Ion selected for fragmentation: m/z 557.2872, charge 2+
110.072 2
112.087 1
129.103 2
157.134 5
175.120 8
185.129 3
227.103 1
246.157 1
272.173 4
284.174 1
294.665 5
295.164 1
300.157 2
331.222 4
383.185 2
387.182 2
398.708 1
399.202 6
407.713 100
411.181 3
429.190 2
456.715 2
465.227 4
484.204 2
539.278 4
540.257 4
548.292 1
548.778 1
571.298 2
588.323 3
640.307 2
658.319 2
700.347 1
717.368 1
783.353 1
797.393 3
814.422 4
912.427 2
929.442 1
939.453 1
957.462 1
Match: ALDPEGAERR
Assignment confidence: confident, 99%
Monoisotopic mass: 1112.5574 Da
Intensity explained: 83%
Neutral mass: 1112.560 Da
Fragment ions:
175.120	y(1) +R
331.222	y(2) +R
588.323	y(5) +GAE
294.665	y(5)++
717.368	y(6) +E
814.422	y(7) +P
407.713	y(7)++
929.442	y(8) +D
465.227	y(8)++
185.129	b(2) +AL
300.157	b(3) +D
783.353	b(8)
939.453	b(9) +R
571.298	y(5)-NH3
700.347	y(6)-NH3
797.393	y(7)-NH3
398.708	y(7)-H2O++
399.202	y(7)-NH3++
912.427	y(8)-NH3
456.715	y(8)-NH3++
157.134	a(2)
548.778	precursor-NH3++
227.103	int. PE
484.204	int. PEGAE
640.307	int. PEGAER
112.087	immonium R-NH3

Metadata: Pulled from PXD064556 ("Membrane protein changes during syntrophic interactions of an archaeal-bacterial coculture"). Species listed for the study: Nitratidesulfovibrio vulgaris str. Hildenborough and Methanococcus maripaludis S2. The digesting enzyme was trypsin. Peptides were fragmented with HCD and the spectra were recorded on Orbitrap Exploris 480.